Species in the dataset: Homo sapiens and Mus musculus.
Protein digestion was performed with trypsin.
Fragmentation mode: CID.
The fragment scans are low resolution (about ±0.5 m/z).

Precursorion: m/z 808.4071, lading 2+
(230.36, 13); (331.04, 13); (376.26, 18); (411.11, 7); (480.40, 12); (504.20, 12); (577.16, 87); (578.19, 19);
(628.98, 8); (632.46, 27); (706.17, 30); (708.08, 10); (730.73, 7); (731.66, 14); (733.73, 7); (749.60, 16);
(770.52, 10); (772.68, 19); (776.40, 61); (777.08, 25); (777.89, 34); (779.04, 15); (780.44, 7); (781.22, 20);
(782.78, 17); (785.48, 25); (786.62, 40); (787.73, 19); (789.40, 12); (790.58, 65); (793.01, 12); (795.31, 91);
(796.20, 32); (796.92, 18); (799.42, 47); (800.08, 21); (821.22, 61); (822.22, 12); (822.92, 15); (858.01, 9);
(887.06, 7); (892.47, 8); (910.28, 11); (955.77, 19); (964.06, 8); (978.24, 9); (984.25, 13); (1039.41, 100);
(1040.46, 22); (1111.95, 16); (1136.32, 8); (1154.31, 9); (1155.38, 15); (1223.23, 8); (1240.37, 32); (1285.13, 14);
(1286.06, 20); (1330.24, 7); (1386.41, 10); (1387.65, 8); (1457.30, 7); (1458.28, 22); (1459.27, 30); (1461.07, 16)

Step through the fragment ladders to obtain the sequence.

The uncharged mass of the precursor at m/z 808.4071 (2+) is 1614.800 Da.

Start at 19.018 (water plus a proton) and follow the y series from the C-terminus:
y1 376.26: +357.24 = K(+229.16)
y2 504.20: +127.94 = Q
y4 795.31: +291.11 = a gap that could be C(+57.02) + M, or Q + Y
y5 910.28: +114.97 = D
y6 1039.41: +129.13 = E
y7 1154.31: +114.90 = D
Spacing between the final y ion and MH+: 461.50 = a gap that could be M + T, after taking off the terminal +229.16

We read the b series from the N-terminus, starting from a proton (1.007):
b1 331.04: +330.03 = T with the terminal +229.16
b3 577.16: +246.12 = a gap that could be D + M, or F + V, or M(+15.99) + V
b4 706.17: +129.01 = E
b5 821.22: +115.05 = D
b6 984.25: +163.03 = Y
b8 1240.37: +256.12 = perhaps Q + Q
Mass difference, last b ion to MH+ minus H2O: 357.43 = K(+229.16)

Joining the ladders at b 331.04 and y 1154.31: 131.46 = M
Joining the ladders at b 984.25 and y 504.20: 128.36 = Q

Match: [TMT6plex]-TMDEDYQQK[TMT6plex], calculated mass 1614.797 Da.

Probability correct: 0.99
Assignments:
y6: 1039.41
y4: 795.31
b3: 577.16
b5: 821.22
prec-H2O²⁺: 799.42
y4 13C: 796.20
b8: 1240.37
b4: 706.17
y6 13C: 1040.46
b3 13C: 578.19
y1: 376.26
b1: 331.04
b6: 984.25
y2: 504.20
b5 13C: 822.22
y5: 910.28
y7: 1154.31
y5-H2O: 892.47